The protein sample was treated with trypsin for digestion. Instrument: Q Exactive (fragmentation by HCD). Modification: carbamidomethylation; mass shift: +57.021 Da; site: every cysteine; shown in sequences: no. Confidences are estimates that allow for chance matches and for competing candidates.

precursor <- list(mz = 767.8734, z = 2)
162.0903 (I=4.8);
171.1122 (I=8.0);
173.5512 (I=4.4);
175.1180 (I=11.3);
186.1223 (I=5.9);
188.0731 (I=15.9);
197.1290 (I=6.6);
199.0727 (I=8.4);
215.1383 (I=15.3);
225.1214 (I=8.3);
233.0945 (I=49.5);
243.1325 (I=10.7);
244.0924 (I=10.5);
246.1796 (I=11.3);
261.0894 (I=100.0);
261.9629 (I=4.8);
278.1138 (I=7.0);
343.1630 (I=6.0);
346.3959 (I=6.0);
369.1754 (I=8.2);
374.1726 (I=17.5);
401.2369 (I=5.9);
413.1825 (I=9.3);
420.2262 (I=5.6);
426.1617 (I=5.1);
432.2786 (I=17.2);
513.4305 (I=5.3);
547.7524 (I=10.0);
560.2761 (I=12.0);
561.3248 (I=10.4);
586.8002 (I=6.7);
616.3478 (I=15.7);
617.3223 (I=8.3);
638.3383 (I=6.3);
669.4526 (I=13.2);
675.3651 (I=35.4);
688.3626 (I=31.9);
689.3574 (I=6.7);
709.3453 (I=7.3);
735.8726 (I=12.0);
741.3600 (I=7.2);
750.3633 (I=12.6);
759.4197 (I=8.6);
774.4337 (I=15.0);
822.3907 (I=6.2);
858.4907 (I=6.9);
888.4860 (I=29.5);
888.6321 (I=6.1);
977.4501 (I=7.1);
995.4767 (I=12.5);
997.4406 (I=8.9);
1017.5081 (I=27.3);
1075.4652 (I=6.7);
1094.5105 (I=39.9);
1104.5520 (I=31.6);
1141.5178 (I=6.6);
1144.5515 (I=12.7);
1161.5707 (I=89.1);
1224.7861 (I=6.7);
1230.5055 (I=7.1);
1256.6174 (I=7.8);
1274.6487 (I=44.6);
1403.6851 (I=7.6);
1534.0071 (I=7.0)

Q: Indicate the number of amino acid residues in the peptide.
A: 14 residues.

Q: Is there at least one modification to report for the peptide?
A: No modifications to list.

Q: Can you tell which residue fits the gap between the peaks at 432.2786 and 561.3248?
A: That is a gap of 129.0462, so it matches glutamate (E) (residue mass 129.0426).

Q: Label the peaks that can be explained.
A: 246.1796 [y2 +VK] | 432.2786 [y4 +SV] | 561.3248 [y5 +E] | 675.3651 [y6 +N] | 774.4337 [y7 +V] | 888.4860 [y8 +N] | 1017.5081 [y9 +E] | 1104.5520 [y10 +S] | 1161.5707 [y11 +G] | 1274.6487 [y12 +L] | 1403.6851 [y13 +E] | 261.0894 [b2 +ME] | 374.1726 [b3 +L] | 1144.5515 [y11-NH3] | 413.1825 [b4-H2O] | 233.0945 [a2] | 171.1122 [LG internal] | 215.1383 [EL-CO internal] | 225.1214 [EL-H2O internal] | 243.1325 [EL internal] | 244.0924 [EN internal] | 343.1630 [ENV internal]

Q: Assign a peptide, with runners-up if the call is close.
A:
1. MELGSENVNESVVK (0.99)

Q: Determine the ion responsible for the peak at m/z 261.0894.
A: The peak at m/z 261.0894 belongs to b2, i.e. the first 2 residues (ME), charge 1+.

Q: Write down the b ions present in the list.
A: b2 and b3.